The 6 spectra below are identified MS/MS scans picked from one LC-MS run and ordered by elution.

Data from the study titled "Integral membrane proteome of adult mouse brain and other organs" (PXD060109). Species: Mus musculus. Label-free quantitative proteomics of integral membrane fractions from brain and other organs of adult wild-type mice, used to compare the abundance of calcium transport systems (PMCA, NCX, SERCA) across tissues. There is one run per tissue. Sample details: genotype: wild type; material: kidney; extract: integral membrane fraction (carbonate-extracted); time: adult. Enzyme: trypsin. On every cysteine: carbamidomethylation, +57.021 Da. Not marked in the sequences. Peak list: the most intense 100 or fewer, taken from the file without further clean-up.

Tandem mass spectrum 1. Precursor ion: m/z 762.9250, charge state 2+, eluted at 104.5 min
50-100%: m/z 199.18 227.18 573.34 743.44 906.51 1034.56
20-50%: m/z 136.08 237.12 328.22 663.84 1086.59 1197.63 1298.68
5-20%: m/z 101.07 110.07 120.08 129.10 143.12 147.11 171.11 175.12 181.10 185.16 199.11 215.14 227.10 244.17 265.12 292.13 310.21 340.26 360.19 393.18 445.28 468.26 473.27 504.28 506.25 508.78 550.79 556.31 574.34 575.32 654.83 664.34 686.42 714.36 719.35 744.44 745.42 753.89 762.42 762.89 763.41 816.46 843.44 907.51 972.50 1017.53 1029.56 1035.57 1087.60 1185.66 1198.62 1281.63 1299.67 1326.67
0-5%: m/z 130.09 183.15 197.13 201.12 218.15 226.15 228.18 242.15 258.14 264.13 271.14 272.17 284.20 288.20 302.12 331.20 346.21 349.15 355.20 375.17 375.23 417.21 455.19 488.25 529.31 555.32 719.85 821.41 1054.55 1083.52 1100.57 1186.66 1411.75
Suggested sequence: ILTYQYGIPTSLR
Estimated probability: 99%
Assigned peaks: 101.07 (imm(Q)), 136.08 (imm(Y)), 143.12 (internal GI-CO), 171.11 (internal GI), 175.12 (y1+), 181.10 (internal PT-H2O), 197.13 (internal LT-H2O), 199.11 (internal PT), 199.18 (a2+), 201.12 (internal SL), 215.14 (internal LT), 227.18 (b2+), 228.18 (b2+ 13C), 237.12 (internal TY-CO), 264.13 (internal YQ-CO), 265.12 (internal TY), 288.20 (y2+), 292.13 (internal YQ), 310.21 (b3-H2O+), 328.22 (b3+), 349.15 (internal QYG), 375.17 (internal TYQ-H2O), 375.23 (y3+), 393.18 (internal TYQ), 455.19 (internal YQY), 473.27 (b4-H2O+), 508.78 (y9-H2O++), 555.32 (y5-H2O+), 556.31 (y5-NH3+), 573.34 (y5+), 574.34 (y5+ 13C), 686.42 (y6+), 743.44 (y7+), 744.44 (y7+ 13C), 821.41 (b7-H2O+), 906.51 (y8+), 907.51 (y8+ 13C), 1017.53 (y9-NH3+), 1034.56 (y9+), 1035.57 (y9+ 13C), 1197.63 (y10+), 1198.62 (y10+ 13C), 1298.68 (y11+), 1299.67 (y11+ 13C), 1411.75 (y12+)

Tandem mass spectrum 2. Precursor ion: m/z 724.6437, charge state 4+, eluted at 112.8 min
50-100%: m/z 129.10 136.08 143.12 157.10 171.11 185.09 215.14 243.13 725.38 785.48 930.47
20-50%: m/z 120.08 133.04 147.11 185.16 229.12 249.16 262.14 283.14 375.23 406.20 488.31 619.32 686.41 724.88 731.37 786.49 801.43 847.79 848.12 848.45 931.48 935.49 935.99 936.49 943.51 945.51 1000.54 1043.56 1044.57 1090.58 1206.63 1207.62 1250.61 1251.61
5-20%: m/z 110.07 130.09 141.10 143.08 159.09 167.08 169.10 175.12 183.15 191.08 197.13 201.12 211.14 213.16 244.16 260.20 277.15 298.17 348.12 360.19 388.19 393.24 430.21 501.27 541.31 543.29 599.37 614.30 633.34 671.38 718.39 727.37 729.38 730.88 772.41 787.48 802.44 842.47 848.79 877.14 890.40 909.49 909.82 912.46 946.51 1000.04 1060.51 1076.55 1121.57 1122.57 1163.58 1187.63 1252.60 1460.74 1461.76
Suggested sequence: VAPSPANFIKPGKQPLSSMCPSIILDK
Estimated probability: 99%
Assigned peaks: 120.08 (imm(F)), 129.10 (y1-H2O+), 130.09 (y1-NH3+), 133.04 (imm(C(cam))), 143.12 (a2+), 147.11 (y1+), 171.11 (b2+), 262.14 (y2+), 283.14 (internal PAN), 298.17 (internal PLS), 393.24 (y7++), 430.21 (internal PANF), 488.31 (y4+), 543.29 (internal PANFI), 614.30 (internal PSPANF), 619.32 (b7-H2O+), 730.88 (y13++), 731.37 (y13++ 13C), 785.48 (y7+), 786.49 (y7+ 13C), 847.79 (y23+++), 848.12 (y23+++ 13C), 848.45 (y23+++ 13C2), 848.79 (y23+++ 13C3), 945.51 (y8+), 946.51 (y8+ 13C), 1000.04 (y18++), 1000.54 (y18++ 13C), 1076.55 (y9+), 1163.58 (y10+), 1250.61 (y11+), 1251.61 (y11+ 13C), 1252.60 (y11+ 13C2), 1460.74 (y13+)

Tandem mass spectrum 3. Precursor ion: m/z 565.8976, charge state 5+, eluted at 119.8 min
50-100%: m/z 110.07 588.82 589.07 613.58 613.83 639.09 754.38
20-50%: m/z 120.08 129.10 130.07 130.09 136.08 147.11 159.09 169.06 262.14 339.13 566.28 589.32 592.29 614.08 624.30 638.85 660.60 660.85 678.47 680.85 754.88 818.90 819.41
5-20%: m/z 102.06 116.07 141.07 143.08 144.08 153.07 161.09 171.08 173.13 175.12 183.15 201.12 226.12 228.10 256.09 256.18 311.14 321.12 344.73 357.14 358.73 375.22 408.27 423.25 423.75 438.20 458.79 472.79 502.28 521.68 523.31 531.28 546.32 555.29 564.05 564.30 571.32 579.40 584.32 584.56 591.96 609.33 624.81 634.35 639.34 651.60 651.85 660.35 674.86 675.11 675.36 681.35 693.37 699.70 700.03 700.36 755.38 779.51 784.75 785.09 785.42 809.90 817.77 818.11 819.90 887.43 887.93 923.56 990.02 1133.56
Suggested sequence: EGSTVVRPLLHEFLADRETWNIDK
Estimated probability: 99%
Assigned peaks: 102.06 (a1+), 110.07 (imm(H)), 120.08 (imm(F)), 129.10 (y1-H2O+), 130.09 (y1-NH3+), 147.11 (y1+), 159.09 (imm(W)), 169.06 (b2-H2O+), 256.09 (b3-H2O+), 262.14 (y2+), 357.14 (b4-H2O+), 375.22 (y3+), 531.28 (y8++), 591.96 (y14+++), 592.29 (y14+++ 13C), 624.30 (y10++), 624.81 (y10++ 13C), 675.36 (y5+), 680.85 (y11++), 681.35 (y11++ 13C), 699.70 (y17+++), 700.03 (y17+++ 13C), 700.36 (y17+++ 13C2), 754.38 (y12++), 754.88 (y12++ 13C), 755.38 (y12++ 13C2), 784.75 (y19+++), 785.09 (y19+++ 13C), 785.42 (y19+++ 13C2), 809.90 (y13-H2O++), 817.77 (y20+++), 818.11 (y20+++ 13C), 818.90 (y13++), 819.41 (y13++ 13C), 887.43 (y14++), 887.93 (y14++ 13C)

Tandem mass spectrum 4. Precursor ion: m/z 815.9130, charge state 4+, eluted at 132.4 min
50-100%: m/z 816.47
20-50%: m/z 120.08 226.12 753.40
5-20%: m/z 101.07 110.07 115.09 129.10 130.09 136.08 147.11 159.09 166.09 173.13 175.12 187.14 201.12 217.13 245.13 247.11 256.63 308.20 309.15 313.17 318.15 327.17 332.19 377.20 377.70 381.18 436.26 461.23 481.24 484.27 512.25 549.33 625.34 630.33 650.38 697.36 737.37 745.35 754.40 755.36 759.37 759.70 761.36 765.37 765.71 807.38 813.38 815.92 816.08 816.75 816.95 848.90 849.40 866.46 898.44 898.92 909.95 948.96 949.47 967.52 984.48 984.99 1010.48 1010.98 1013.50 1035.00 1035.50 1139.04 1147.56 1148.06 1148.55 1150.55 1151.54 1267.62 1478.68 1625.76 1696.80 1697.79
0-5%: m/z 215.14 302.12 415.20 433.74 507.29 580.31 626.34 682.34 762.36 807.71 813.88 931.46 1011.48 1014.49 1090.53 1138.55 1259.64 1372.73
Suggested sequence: VM[+15.9949]APPLQITPQTATVAFDNVHFEYIEGQK
Estimated probability: 99%
Assigned peaks: 101.07 (imm(Q)), 110.07 (imm(H)), 120.08 (imm(F)), 129.10 (y1-H2O+), 130.09 (y1-NH3+), 136.08 (imm(Y)), 147.11 (y1+), 173.13 (internal TV-CO), 187.14 (internal IT-CO), 201.12 (internal TV), 215.14 (internal IT), 226.12 (internal PQ), 247.11 (b2+), 308.20 (internal PPL), 309.15 (internal TPQ-H2O), 318.15 (b3+), 327.17 (internal TPQ), 332.19 (y3+), 415.20 (b4+), 436.26 (internal PPLQ), 461.23 (y4+), 512.25 (b5+), 549.33 (internal PPLQI), 625.34 (b6+), 626.34 (b6+ 13C), 650.38 (internal PPLQIT), 682.34 (y11++), 737.37 (y6+), 753.40 (b7+), 754.40 (b7+ 13C), 765.37 (y20+++), 765.71 (y20+++ 13C), 813.38 (y13++), 813.88 (y13++ 13C), 848.90 (y14++), 849.40 (y14++ 13C), 898.44 (y15++), 948.96 (y16++), 949.47 (y16++ 13C), 967.52 (b9+), 984.48 (y17++), 984.99 (y17++ 13C), 1013.50 (y8+), 1035.00 (y18++), 1035.50 (y18++ 13C), 1090.53 (y19-NH3++), 1138.55 (y20-H2O++), 1147.56 (y20++), 1148.06 (y20++ 13C), 1148.55 (y20++ 13C2), 1150.55 (y9+), 1478.68 (y12+), 1625.76 (y13+), 1696.80 (y14+), 1697.79 (y14+ 13C)

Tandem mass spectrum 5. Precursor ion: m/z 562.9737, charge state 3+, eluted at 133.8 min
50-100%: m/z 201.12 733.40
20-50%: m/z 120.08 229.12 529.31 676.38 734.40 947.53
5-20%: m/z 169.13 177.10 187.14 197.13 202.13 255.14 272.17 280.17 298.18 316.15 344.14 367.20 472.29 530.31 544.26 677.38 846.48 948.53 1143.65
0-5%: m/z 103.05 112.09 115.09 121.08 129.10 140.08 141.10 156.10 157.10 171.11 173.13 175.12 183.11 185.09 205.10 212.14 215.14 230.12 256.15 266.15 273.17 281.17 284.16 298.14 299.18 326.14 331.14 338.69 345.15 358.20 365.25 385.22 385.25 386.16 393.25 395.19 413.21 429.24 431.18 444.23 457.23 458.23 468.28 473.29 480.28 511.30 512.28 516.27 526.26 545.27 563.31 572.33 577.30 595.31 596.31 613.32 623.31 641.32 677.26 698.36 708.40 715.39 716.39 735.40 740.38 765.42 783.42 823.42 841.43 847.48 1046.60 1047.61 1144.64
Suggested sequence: DIDLSPVTIGFGSIPR
Estimated probability: 99%
Assigned peaks: 112.09 (imm(R-NH3)), 120.08 (imm(F)), 121.08 (imm(F) 13C), 157.10 (internal SP-CO), 169.13 (internal PV-CO), 171.11 (internal IG), 175.12 (y1+), 177.10 (internal GF-CO), 185.09 (internal SP), 187.14 (internal TI-CO), 197.13 (internal PV), 201.12 (a2+), 202.13 (a2+ 13C), 205.10 (internal GF), 215.14 (internal TI), 229.12 (b2+), 230.12 (b2+ 13C), 255.14 (y2-NH3+), 256.15 (y2-NH3+ 13C), 266.15 (internal SPV-H2O), 272.17 (y2+), 273.17 (y2+ 13C), 280.17 (internal LSP-H2O), 281.17 (internal LSP-H2O 13C), 284.16 (internal SPV), 298.18 (internal LSP), 299.18 (internal LSP 13C), 316.15 (a3+), 326.14 (b3-H2O+), 338.69 (y6++), 344.14 (b3+), 345.15 (b3+ 13C), 358.20 (y7-H2O++), 385.25 (y3+), 413.21 (internal DLSP), 429.24 (a4+), 457.23 (b4+), 458.23 (b4+ 13C), 472.29 (y4+), 473.29 (y4+ 13C), 511.30 (y5-H2O+), 512.28 (y5-NH3+), 516.27 (a5+), 526.26 (b5-H2O+), 529.31 (y5+), 530.31 (y5+ 13C), 544.26 (b5+), 545.27 (b5+ 13C), 572.33 (y11++), 613.32 (a6+), 623.31 (b6-H2O+), 641.32 (b6+), 676.38 (y6+), 677.38 (y6+ 13C), 715.39 (y7-H2O+), 716.39 (y7-H2O+ 13C), 733.40 (y7+), 734.40 (y7+ 13C), 735.40 (y7+ 13C2), 740.38 (b7+), 823.42 (b8-H2O+), 841.43 (b8+), 846.48 (y8+), 847.48 (y8+ 13C), 947.53 (y9+), 948.53 (y9+ 13C), 1046.60 (y10+), 1047.61 (y10+ 13C), 1143.65 (y11+)

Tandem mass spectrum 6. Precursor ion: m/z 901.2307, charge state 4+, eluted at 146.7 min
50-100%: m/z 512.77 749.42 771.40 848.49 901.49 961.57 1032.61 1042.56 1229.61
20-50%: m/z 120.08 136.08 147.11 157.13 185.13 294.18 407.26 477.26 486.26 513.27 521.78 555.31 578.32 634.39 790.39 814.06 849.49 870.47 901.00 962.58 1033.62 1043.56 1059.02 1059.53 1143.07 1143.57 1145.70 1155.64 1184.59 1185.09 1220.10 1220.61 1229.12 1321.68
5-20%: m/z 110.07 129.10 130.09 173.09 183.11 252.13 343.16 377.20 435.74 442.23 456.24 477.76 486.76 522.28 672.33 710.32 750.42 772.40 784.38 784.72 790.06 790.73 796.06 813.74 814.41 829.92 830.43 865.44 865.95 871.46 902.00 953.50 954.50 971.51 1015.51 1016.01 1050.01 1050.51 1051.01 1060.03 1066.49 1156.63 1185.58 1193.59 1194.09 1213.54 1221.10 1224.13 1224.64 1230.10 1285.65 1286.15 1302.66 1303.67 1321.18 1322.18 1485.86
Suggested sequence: DRGELTVVTALFNNQAYHSPATALAIVDNLLFK
Estimated probability: 99%
Assigned peaks: 110.07 (imm(H)), 120.08 (imm(F)), 129.10 (y1-H2O+), 130.09 (y1-NH3+), 136.08 (imm(Y)), 147.11 (y1+), 157.13 (internal AL-CO), 173.09 (internal TA), 185.13 (internal AL), 294.18 (y2+), 343.16 (internal DNL), 377.20 (b7-H2O++), 407.26 (y3+), 435.74 (b8++), 442.23 (internal IVDN), 456.24 (internal DNLL), 477.26 (b9-H2O++), 477.76 (b9-H2O++ 13C), 486.26 (b9++), 486.76 (b9++ 13C), 512.77 (b10-H2O++), 513.27 (b10-H2O++ 13C), 521.78 (b10++), 522.28 (b10++ 13C), 578.32 (b11++), 634.39 (y5+), 672.33 (b6+), 749.42 (y6+), 750.42 (y6+ 13C), 771.40 (b7+), 772.40 (b7+ 13C), 796.06 (b22+++), 829.92 (b15++), 830.43 (b15++ 13C), 848.49 (y7+), 849.49 (y7+ 13C), 865.44 (b16++), 865.95 (b16++ 13C), 870.47 (b8+), 953.50 (b9-H2O+), 954.50 (b9-H2O+ 13C), 961.57 (y8+), 971.51 (b9+), 1015.51 (b18++), 1016.01 (b18++ 13C), 1032.61 (y9+), 1033.62 (y9+ 13C), 1042.56 (b10+), 1043.56 (b10+ 13C), 1050.01 (b19-H2O++), 1050.51 (b19-H2O++ 13C), 1051.01 (b19-H2O++ 13C2), 1059.02 (b19++), 1059.53 (b19++ 13C), 1060.03 (b19++ 13C2), 1143.07 (b21++), 1143.57 (b21++ 13C), 1145.70 (y10+), 1155.64 (b11+), 1156.63 (b11+ 13C), 1184.59 (b22-H2O++), 1193.59 (b22++), 1194.09 (b22++ 13C), 1220.10 (b23-H2O++), 1220.61 (b23-H2O++ 13C), 1224.13 (y22++), 1229.12 (b23++), 1285.65 (b24++), 1286.15 (b24++ 13C), 1321.18 (b25++), 1321.68 (b25++ 13C), 1322.18 (b25++ 13C2), 1485.86 (y14+)